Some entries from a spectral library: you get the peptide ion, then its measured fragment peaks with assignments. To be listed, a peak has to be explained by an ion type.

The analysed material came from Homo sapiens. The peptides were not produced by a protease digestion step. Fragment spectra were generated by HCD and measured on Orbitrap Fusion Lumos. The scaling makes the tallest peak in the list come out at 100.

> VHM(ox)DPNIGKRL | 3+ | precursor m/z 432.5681
110.07	47	H immonium
132.10	6	y_1
209.14	10	a_2
237.13	39	b_2
237.16	13	y_4^2
250.10	9	b_4^2
293.70	12	y_5^2
320.17	8	b_3-CH4SO
325.19	8	int PNI
390.74	10	y_7-NH3^2
399.25	68	y_7^2
399.54	7	y_10^3
400.13	24	int HM(ox)D
435.20	18	b_4-CH4SO
473.32	100	y_4
498.29	10	y_9-CH4SO^2
499.20	38	b_4
530.29	17	y_9^2
586.40	44	y_5
683.42	9	y_6-NH3
700.45	18	y_6
710.29	19	b_6
Certainty: high

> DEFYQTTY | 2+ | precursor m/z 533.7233
120.08	30	F immonium
136.08	66	Y immonium
175.11	7	int TT-CO
182.08	100	y_1
185.09	7	int TT-H2O
203.10	13	int TT
212.10	11	int QT-H2O
217.08	65	a_2
230.11	8	int QT
245.08	78	b_2
249.12	3	int EF-CO
265.12	6	y_2-H2O
277.12	3	int EF
283.13	26	y_2
283.14	12	int FY-CO
292.13	19	int YQ
311.14	10	int FY
364.15	4	a_3
366.17	3	y_3-H2O
374.13	3	b_3-H2O
375.17	11	int YQT-H2O
384.18	3	y_3
392.15	49	b_3
393.18	4	int YQT
439.20	13	int FYQ
494.22	3	y_4-H2O
527.21	5	a_4
540.25	3	int FYQT
555.21	11	b_4
658.28	3	y_5-NH3
665.26	5	b_5-H2O
766.30	6	b_6-H2O
784.31	4	b_6
Certainty: high

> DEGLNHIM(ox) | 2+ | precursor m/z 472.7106
110.07	23	H immonium
166.05	17	y_1
217.08	100	a_2
245.08	40	b_2
279.14	6	y_2
284.09	11	b_3-H2O
302.10	15	b_3
365.19	8	int LNH
416.20	14	y_3
422.22	19	int GLNH
530.24	24	y_4
700.34	71	y_6
Certainty: high

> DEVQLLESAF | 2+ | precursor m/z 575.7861
120.08	58	F immonium
131.08	10	int SA-CO
159.08	13	int SA
166.09	100	y_1
217.08	17	a_2
228.13	10	int VQ
237.12	19	y_2
242.15	8	int QL
243.13	9	int LE
245.08	37	b_2
344.14	20	b_3
355.23	9	int QLL
357.18	8	int EVQ
472.20	17	b_4
568.26	8	b_5-NH3
585.29	35	b_5
698.37	17	b_6
Certainty: high